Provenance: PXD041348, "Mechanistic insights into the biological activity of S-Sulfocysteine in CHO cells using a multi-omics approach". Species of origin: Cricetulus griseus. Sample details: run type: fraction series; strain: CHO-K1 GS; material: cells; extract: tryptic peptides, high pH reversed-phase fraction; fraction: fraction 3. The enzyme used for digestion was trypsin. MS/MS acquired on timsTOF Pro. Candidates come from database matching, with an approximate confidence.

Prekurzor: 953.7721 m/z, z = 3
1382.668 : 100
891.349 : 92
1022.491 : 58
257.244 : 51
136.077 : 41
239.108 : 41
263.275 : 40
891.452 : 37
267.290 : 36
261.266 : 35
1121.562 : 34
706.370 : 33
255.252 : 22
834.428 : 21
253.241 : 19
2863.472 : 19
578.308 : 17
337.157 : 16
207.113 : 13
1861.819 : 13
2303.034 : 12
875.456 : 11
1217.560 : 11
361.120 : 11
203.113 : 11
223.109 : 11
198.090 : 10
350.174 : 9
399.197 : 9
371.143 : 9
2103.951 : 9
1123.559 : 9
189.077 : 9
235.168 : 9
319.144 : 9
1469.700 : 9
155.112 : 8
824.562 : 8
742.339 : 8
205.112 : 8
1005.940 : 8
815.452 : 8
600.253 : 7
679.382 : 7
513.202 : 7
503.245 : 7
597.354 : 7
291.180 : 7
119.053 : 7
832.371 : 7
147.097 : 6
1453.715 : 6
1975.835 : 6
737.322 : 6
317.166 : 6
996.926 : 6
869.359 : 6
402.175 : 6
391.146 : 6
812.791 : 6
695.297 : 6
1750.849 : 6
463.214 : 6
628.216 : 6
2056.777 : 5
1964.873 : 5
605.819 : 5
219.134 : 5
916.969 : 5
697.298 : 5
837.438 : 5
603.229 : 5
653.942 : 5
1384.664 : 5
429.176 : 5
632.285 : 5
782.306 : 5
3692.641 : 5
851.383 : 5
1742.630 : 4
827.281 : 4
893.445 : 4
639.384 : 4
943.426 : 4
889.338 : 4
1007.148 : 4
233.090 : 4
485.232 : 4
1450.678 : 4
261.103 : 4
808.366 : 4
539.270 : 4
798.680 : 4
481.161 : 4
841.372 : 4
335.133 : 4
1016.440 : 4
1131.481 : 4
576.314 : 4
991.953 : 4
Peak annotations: 219.134 = y2 +TV; 350.174 = y3 +M; 578.308 = b3 +(+304.21)-DSA; 706.370 = b4 +Q; 834.428 = b5 +Q; 891.452 = b6 +G; 1022.491 = b7 +M; 1121.562 = b8 +V; 1382.668 = b10 +NF; 1469.700 = b11 +S; 391.146 = int. C(+57.02)VM; 513.202 = int. FSYD; 136.077 = imm. Y
Interpretation: (+304.21)-DSAQQGMVNFSYDDFIQC(+57.02)VMTV
How sure: 99%
Other contenders: none
Molecular formula: C117[13C]7H188N28[15N]2O41S3
Monoisotopic mass: 2858.2886 Da
Error: +2.1 ppm
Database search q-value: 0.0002
Protein's organism: Cricetulus griseus
Order taken from the database: D1-A3, N9-F10, Y12-V19, T21-V22